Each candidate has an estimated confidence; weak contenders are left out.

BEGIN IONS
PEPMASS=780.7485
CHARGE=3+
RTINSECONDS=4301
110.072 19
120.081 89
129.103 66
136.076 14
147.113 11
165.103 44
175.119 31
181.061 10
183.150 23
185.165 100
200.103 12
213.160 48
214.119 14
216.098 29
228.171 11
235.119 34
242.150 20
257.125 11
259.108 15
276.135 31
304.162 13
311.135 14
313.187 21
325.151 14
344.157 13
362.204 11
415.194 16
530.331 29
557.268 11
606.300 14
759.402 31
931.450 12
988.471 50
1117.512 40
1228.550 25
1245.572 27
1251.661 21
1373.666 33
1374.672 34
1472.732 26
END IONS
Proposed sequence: VLSQQAAAVVKQEGGDNDLIER
P(correct): 99%
Mods: none | Molecular formula: C98H166N30O36 | Theoretical neutral mass: 2339.2081 Da | Precursor mass error: +6.6 ppm | Matched intensity: 59% | Backbone bonds with an ion: 11 of 21 | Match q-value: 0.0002 | Organism: Mus musculus | Order not shown by the fragments: V1-L2, S3-V9, G15-D16, N17-D18
Fragment ions: 185.165 [a2], 988.471 [y9], 213.160 [b2], 1117.512 [y10], 1374.672 [y12 isotope], 1373.666 [y12], 175.119 [y1], 759.402 [y6], 530.331 [y4], 216.098 [int. SQ], 1245.572 [y11], 1472.732 [y13], 1228.550 [y11-NH3], 313.187 [int. AAAV], 242.150 [int. AAV], 415.194 [int. SQQA], 214.119 [int. AAA], 344.157 [int. SQQ], 304.162 [y2], 200.103 [int. QA], 931.450 [y8], 228.171 [int. VK], 257.125 [int. QQ]

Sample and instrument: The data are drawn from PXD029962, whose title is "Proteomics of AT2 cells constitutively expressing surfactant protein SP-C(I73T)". The sample was sourced from Mus musculus. Conditions of this sample: strain: C57BL/6J; material: isolated lung alveolar type 2 cells; genotype: Sftpc I73T knock-in with Emc3 deletion in AT2 cells (I73T/CreERT;Emc3 flox/flox). Protease: trypsin. For these measurements the instrument was Q Exactive HF and fragmentation was done by HCD.